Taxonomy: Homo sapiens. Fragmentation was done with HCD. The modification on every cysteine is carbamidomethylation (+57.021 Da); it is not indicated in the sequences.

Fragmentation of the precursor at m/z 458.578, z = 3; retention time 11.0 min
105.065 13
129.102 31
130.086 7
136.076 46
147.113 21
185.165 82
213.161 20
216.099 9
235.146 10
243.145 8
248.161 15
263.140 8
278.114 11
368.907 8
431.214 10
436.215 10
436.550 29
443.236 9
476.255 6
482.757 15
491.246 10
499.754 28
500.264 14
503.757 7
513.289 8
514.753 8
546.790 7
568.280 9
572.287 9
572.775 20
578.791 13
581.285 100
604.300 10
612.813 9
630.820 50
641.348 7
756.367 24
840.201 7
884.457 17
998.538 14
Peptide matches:
  LVYNKN(+0.98)QHQTK: 80%
  LVYNKNQ(+0.98)HQTK: 10%
  LVYNKNQHQ(+0.98)TK: 10%
Neutral mass: 1372.712 Da
Ion assignments (best match): 147.113 -> y(1) | 248.161 -> y(2) | 641.348 -> y(5) | 756.367 -> y(6) | 884.457 -> y(7) | 581.285 -> y(9)++ | 630.820 -> y(10)++ | 213.161 -> b(2) | 499.754 -> b(8)++ | 129.102 -> y(1)-H2O | 130.086 -> y(1)-NH3 | 572.287 -> y(9)-H2O++ | 572.775 -> y(9)-NH3++ | 491.246 -> b(8)-NH3++ | 185.165 -> a(2) | 235.146 -> VY-CO internal | 243.145 -> NK internal | 263.140 -> VY internal | 278.114 -> YN internal | 136.076 -> immonium Y